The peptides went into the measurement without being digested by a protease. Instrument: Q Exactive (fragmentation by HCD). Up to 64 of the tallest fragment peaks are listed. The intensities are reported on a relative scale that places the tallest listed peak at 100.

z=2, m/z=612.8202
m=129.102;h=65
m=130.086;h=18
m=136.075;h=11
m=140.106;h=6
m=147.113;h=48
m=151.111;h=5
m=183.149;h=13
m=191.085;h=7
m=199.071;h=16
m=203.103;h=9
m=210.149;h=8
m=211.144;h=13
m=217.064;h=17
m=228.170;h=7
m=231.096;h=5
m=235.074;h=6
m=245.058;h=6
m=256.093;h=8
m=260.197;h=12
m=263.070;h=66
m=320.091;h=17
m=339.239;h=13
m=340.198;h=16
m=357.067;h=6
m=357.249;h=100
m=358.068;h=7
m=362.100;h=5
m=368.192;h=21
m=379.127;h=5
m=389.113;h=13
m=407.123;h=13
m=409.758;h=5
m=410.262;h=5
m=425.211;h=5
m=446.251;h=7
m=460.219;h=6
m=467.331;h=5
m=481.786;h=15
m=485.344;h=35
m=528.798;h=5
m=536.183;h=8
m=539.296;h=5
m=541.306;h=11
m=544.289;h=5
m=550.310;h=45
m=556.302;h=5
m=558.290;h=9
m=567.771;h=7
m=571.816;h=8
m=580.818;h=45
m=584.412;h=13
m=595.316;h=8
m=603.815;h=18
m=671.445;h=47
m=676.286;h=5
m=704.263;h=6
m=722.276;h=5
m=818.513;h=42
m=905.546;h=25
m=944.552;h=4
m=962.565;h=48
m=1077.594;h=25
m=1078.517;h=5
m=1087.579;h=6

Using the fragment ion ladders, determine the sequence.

Precursor neutral mass is 1223.626 Da (m/z 612.8202, charge state 2+).

For the y series, read from the C-terminus and start from water plus a proton (19.018):
y1 147.113: +128.095 = K
y2 260.197: +113.084 = L/I
y3 357.249: +97.052 = P
y4 485.344: +128.095 = K
y5 584.412: +99.068 = V
y6 671.445: +87.033 = S
y7 818.513: +147.068 = F
y8 905.546: +87.033 = S
y9 962.565: +57.019 = G
y10 1077.594: +115.029 = D
Gap between the last y ion and the whole peptide (MH+): 147.04 = M(+15.99)

b series, read from the N-terminus, starting from a proton (1.007):
b2 263.070: +262.063 = a gap, perhaps D + M(+15.99), or M + M
b3 320.091: +57.021 = G
b4 407.123: +87.032 = S
b? 1078.517: +671.394 = an unread stretch
Step from the last b ion to MH+ less water: 128.11 = K

The peptide assignment is M[+15.9949]DGSFSVKPLK, for which the calculated mass is 1223.622 Da. Note that the steps do not separate L from I.

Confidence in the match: 0.99
Fragment annotation:
  129.102 y1-H2O
  130.086 y1-NH3
  147.113 y1
  183.149 internal PL-CO
  199.071 b2-CH4SO
  211.144 internal PL
  228.170 internal VK
  235.074 a2
  245.058 b2-H2O
  256.093 b3-CH4SO
  260.197 y2
  263.070 b2
  320.091 b3
  339.239 y3-H2O
  357.249 y3
  379.127 a4
  389.113 b4-H2O
  407.123 b4
  409.758 y7²⁺
  467.331 y4-H2O
  481.786 y9²⁺
  485.344 y4
  536.183 b5-H2O
  539.296 y10²⁺
  580.818 parent-CH4SO²⁺
  584.412 y5
  603.815 parent-H2O²⁺
  671.445 y6
  722.276 b7-H2O
  818.513 y7
  905.546 y8
  944.552 y9-H2O
  962.565 y9
  1077.594 y10
  1078.517 b10